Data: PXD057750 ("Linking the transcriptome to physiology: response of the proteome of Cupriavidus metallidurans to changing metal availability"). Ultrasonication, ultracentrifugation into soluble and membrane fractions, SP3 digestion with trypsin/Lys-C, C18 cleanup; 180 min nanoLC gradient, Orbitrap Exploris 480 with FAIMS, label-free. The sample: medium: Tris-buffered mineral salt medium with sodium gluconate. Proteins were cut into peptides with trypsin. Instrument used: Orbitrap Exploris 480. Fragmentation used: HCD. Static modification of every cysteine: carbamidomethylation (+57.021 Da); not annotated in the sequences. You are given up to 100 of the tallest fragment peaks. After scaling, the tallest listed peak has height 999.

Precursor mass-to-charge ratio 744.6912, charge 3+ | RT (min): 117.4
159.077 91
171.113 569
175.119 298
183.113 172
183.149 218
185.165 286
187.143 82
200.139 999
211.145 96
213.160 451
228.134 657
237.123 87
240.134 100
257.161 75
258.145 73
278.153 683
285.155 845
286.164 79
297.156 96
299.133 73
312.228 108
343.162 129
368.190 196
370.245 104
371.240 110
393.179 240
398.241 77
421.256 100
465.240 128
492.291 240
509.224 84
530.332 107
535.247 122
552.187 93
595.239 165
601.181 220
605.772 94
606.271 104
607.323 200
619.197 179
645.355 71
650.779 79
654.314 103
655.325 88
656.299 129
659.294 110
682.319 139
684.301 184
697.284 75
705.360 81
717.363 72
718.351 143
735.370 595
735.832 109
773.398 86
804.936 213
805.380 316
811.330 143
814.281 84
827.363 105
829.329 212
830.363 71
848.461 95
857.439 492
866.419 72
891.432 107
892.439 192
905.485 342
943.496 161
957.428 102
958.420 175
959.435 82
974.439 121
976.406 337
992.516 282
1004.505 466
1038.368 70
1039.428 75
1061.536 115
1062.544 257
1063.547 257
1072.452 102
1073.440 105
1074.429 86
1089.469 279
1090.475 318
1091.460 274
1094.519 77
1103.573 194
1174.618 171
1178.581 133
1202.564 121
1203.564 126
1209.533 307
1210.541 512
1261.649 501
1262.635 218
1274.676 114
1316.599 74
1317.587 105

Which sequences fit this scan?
{"GGTTYAALTSMDASGIQDAFVR": "99%"}

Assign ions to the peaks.
175.119 -> y1, 421.256 -> y3, 492.291 -> y4, 607.323 -> y5, 368.190 -> y6^2, 848.461 -> y7, 905.485 -> y8, 992.516 -> y9, 1063.547 -> y10, 1178.581 -> y11, 655.325 -> y12^2, 735.370 -> b8, 257.161 -> y2-17, 718.351 -> y6-17, 299.133 -> b4-18, 717.363 -> b8-18
Probable second peptide in the scan: NISAVFPDDLLER, charge 2, m/z 744.89; its peaks: 228.134 -> b2, 530.332 -> y4, 645.355 -> y5, 857.439 -> y7, 1004.505 -> y8, 1103.573 -> y9, 1174.618 -> y10, 1261.649 -> y11